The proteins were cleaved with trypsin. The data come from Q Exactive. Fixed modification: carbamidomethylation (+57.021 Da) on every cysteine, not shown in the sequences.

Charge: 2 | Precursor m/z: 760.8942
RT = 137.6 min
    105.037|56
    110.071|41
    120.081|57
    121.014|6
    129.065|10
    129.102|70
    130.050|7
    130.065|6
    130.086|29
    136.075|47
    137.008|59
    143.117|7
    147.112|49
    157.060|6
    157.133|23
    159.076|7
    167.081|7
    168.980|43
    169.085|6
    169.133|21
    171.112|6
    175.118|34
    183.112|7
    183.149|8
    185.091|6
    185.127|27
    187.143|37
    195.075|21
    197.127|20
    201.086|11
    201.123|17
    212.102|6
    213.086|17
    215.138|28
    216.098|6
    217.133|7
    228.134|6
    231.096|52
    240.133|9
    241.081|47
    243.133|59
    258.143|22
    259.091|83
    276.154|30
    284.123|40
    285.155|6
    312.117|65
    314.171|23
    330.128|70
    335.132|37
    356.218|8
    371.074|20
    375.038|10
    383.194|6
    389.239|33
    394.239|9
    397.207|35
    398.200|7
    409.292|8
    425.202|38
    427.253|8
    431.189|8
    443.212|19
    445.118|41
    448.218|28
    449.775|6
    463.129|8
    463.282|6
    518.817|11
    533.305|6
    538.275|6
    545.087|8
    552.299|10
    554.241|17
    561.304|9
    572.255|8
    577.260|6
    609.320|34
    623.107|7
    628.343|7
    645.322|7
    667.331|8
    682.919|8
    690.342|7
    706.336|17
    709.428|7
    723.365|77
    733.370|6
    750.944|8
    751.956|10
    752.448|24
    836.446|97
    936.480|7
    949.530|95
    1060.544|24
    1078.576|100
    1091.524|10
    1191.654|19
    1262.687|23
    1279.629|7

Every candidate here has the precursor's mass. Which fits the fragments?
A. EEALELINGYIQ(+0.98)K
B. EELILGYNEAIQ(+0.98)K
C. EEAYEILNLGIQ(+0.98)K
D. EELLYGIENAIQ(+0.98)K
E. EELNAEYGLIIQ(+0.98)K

Option A, EEALELINGYIQ(+0.98)K. Number of matched b and y ions: 15 for A, 5 for B, 7 for C, 5 for D and 5 for E.

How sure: firm, 99%
Annotation: 129.102 [y1-H2O] | 130.086 [y1-NH3] | 136.075 [imm(Y)] | 147.112 [y1] | 157.133 [int AL-CO] | 185.127 [int AL] | 201.086 [int EA] | 215.138 [int LE-CO] | 228.134 [int IN] | 231.096 [a2] | 241.081 [b2-H2O] | 243.133 [int LE] | 258.143 [y2-H2O] | 259.091 [b2] | 276.154 [y2] | 285.155 [int ING] | 312.117 [b3-H2O] | 314.171 [int EAL] | 330.128 [b3] | 335.132 [int NGY] | 356.218 [int LEL] | 389.239 [y3] | 425.202 [b4-H2O] | 427.253 [int ALEL] | 443.212 [b4] | 448.218 [int INGY] | 552.299 [y4] | 554.241 [b5-H2O] | 572.255 [b5] | 609.320 [y5] | 667.331 [b6-H2O] | 706.336 [y6-NH3] | 723.365 [y6] | 836.446 [y7] | 949.530 [y8] | 1078.576 [y9] | 1191.654 [y10] | 1262.687 [y11]